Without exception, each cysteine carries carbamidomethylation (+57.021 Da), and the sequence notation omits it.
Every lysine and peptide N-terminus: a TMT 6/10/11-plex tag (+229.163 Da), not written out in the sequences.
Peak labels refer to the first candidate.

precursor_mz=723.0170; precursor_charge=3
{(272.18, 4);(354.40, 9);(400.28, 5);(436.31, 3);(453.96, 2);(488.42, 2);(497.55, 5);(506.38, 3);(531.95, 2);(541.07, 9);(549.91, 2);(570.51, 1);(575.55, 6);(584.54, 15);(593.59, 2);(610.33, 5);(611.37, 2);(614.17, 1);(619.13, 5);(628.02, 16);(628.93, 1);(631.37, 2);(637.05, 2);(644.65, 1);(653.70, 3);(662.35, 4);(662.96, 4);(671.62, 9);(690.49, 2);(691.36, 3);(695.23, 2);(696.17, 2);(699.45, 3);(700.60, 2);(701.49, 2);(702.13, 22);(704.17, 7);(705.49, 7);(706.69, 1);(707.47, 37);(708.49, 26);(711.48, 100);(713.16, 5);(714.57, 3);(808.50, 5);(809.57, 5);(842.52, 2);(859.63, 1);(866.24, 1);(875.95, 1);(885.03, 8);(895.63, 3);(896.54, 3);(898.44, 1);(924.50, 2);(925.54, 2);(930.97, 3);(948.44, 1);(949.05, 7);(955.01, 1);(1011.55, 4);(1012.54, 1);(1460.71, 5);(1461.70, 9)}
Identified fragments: y(2) = 272.18, y(3) = 400.28, y(5) = 610.33, y(6) = 707.47, y(6)++ = 354.40, y(7) = 808.50, y(8) = 895.63, b(6) = 924.50, b(7) = 1011.55, b(12) = 1460.71, b(9)-H2O++ = 584.54, b(10)-H2O++ = 628.02, b(11)-H2O++ = 671.62, y(5) M+1 = 611.37, b(7) M+1 = 1012.54
Suggested sequence: EDFDSTSSSSSTPPLQPR
Probability: 0.90
Calculated mass: 2166.0280 Da
Mass error: +0.6 ppm
Bonds covered: 8 of 17
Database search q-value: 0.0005
Source protein: Cullin-4B (CUL4B, Q13620)
Location: 74-91
Species: Homo sapiens

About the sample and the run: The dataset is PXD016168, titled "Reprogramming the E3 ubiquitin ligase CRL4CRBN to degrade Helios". Sample source (organism): Homo sapiens. Sample conditions: run type: fraction series; strain: Jurkat; material: cells; health: T-cell acute lymphoblastic leukemia cell line; time: 4 hours; tmt channels: vehicle (DMSO) x3, ALV1 1 µM, ALV2 1 µM; fraction: 16. Digestion of the proteins employed trypsin. Precursors were fragmented using CID; instrument: Orbitrap Fusion Lumos. Fragment m/z values are accurate only to about 0.5.